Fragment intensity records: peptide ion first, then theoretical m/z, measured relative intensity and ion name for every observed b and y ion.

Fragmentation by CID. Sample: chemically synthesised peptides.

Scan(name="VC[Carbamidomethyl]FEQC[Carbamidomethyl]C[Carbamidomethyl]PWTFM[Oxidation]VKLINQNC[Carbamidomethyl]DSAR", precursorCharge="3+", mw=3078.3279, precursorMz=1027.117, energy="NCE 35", x=[333.188, 407.175, 536.217, 595.783, 608.246, 659.830, 664.276, 709.364, 722.289, 782.882, 824.307, 850.347, 856.416, 906.940, 945.396, 964.390, 984.337, 999.980, 1001.938, 1048.506, 1058.480, 1077.474, 1081.390, 1115.501, 1128.522, 1179.531, 1190.558, 1208.537, 1267.469, 1272.566, 1316.567, 1318.653, 1337.088, 1368.517, 1374.081, 1410.622, 1417.722, 1453.115, 1490.637, 1515.585, 1564.757, 1662.621, 1761.689], i=[4, 6, 10, 1, 3, 14, 10, 8, 7, 28, 17, 11, 29, 43, 3, 39, 20, 12, 9, 79, 5, 14, 1, 3, 90, 4, 14, 100, 7, 51, 2, 3, 59, 5, 6, 93, 3, 3, 2, 3, 1, 3, 4], annotation=["y3+", "b3+", "b4+", "y10++", "y5+", "y11++", "b5+", "y12++", "y6+", "y13++", "b6+", "y7+", "y14++", "y15++", "b14++", "y8+", "b7+", "y16++", "b15++", "y17++", "b16++", "y9+", "b8+", "b17++", "y18++", "b18++", "y10+", "y19++", "b9+", "y20++", "b20++", "y11+", "y21++", "b10+", "b21++", "y22++", "y12+", "b23++", "y23++", "b11+", "y13+", "b12+", "b13+"])

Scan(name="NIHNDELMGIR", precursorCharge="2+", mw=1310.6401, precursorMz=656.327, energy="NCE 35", x=[345.224, 365.193, 476.265, 479.236, 542.764, 589.349, 594.263, 599.306, 718.392, 723.306, 833.419, 836.390, 947.461, 967.430, 1084.520, 1137.536], i=[3, 4, 3, 2, 100, 4, 3, 6, 5, 2, 7, 2, 21, 3, 12, 2], annotation=["y3+", "b3+", "y4+", "b4+", "y9++", "y5+", "b5+", "y10++", "y6+", "b6+", "y7+", "b7+", "y8+", "b8+", "y9+", "b10+"])

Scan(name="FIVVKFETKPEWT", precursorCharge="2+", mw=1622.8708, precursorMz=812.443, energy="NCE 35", x=[261.160, 306.145, 360.228, 432.255, 459.297, 532.240, 546.826, 583.298, 587.392, 595.353, 632.832, 659.874, 660.335, 682.366, 734.460, 738.909, 752.914, 761.383, 863.503, 890.425, 964.550, 1037.494, 1092.645, 1165.589, 1189.698, 1264.657, 1318.741, 1363.726], i=[25, 12, 41, 4, 23, 61, 2, 14, 11, 2, 13, 7, 24, 48, 28, 21, 64, 51, 38, 24, 30, 100, 76, 47, 3, 21, 13, 7], annotation=["b2+", "y2+", "b3+", "b7++", "b4+", "y4+", "b9++", "y9++", "b5+", "b10++", "y10++", "b11++", "y5+", "y11++", "b6+", "y12++", "b12++", "y6+", "b7+", "y7+", "b8+", "y8+", "b9+", "y9+", "b10+", "y10+", "b11+", "y11+"])

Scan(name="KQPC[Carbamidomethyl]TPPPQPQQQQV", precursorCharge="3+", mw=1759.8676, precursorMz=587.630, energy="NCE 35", x=[246.145, 356.676, 374.203, 405.202, 453.729, 502.262, 514.244, 517.758, 566.284, 615.292, 630.321, 694.343, 727.373, 758.372, 822.402, 906.450, 1034.509], i=[11, 8, 8, 8, 6, 8, 8, 64, 28, 33, 6, 14, 44, 28, 100, 6, 3], annotation=["y2+", "b6++", "y3+", "b7++", "b8++", "y4+", "b4+", "b9++", "b10++", "b5+", "y5+", "b12++", "y6+", "b13++", "b14++", "b8+", "b9+"])

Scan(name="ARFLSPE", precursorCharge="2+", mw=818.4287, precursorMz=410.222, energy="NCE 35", x=[228.146, 245.113, 332.145, 336.695, 488.298, 575.330, 592.298], i=[2, 93, 38, 15, 43, 100, 2], annotation=["b2+", "y2+", "y3+", "b6++", "b4+", "b5+", "y5+"])

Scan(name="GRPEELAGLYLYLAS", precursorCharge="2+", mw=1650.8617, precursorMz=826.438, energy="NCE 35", x=[290.171, 440.225, 453.234, 543.783, 566.318, 569.268, 600.325, 681.856, 682.352, 729.382, 738.398, 753.389, 773.917, 810.410, 899.487, 923.495, 1086.558, 1199.642, 1362.705, 1438.746, 1475.789], i=[1, 3, 3, 2, 3, 4, 12, 30, 44, 12, 70, 9, 100, 1, 1, 20, 10, 15, 12, 2, 2], annotation=["y3+", "b4+", "y4+", "b10++", "y5+", "b5+", "b11++", "b12++", "b6+", "y6+", "b13++", "b7+", "b14++", "b8+", "y8+", "b9+", "b10+", "b11+", "b12+", "y13+", "b13+"])

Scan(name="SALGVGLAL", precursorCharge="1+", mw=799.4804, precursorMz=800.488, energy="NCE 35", x=[329.182, 373.245, 428.250, 472.313, 485.272, 529.334, 598.356, 642.419, 669.393], i=[1, 1, 12, 4, 7, 14, 52, 20, 100], annotation=["b4+", "y4+", "b5+", "y5+", "b6+", "y6+", "b7+", "y7+", "b8+"])

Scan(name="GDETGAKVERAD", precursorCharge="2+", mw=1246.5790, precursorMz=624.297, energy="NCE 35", x=[302.098, 359.198, 361.183, 379.688, 403.146, 423.227, 444.209, 473.751, 490.226, 522.259, 531.205, 538.273, 557.778, 589.294, 595.786, 717.389, 758.368, 788.426, 845.448, 887.411, 946.495], i=[2, 3, 10, 1, 2, 11, 3, 57, 26, 23, 5, 100, 19, 58, 6, 26, 10, 11, 29, 1, 5], annotation=["b3+", "y6++", "y3+", "b8++", "b4+", "y8++", "b9++", "y9++", "y4+", "b10++", "b6+", "y10++", "b11++", "y5+", "y11++", "y6+", "b8+", "y7+", "y8+", "b9+", "y9+"])

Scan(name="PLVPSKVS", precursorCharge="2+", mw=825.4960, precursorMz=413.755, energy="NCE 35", x=[205.118, 211.144, 310.213, 311.700, 361.234, 365.229, 517.298, 616.366, 622.392, 721.461, 729.451], i=[10, 66, 48, 13, 18, 11, 100, 53, 8, 2, 5], annotation=["y2+", "b2+", "b3+", "b6++", "b7++", "y7++", "y5+", "y6+", "b6+", "b7+", "y7+"])

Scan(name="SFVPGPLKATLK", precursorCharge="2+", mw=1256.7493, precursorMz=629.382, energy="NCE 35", x=[235.108, 334.176, 385.760, 414.271, 432.282, 462.797, 512.332, 770.513, 827.535, 924.588, 1023.656, 1111.651], i=[15, 6, 4, 3, 1, 100, 16, 4, 5, 66, 2, 2], annotation=["b2+", "b3+", "y7++", "y8++", "y4+", "y9++", "y10++", "y7+", "y8+", "y9+", "y10+", "b11+"])

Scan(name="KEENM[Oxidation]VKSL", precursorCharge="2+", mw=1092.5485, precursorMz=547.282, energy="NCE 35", x=[219.134, 347.229, 387.187, 438.218, 446.297, 481.734, 483.234, 707.376, 747.334, 836.418, 875.429], i=[62, 50, 12, 12, 25, 100, 62, 25, 25, 50, 75], annotation=["y2+", "y3+", "b3+", "b7++", "y4+", "b8++", "y8++", "y6+", "b6+", "y7+", "b7+"])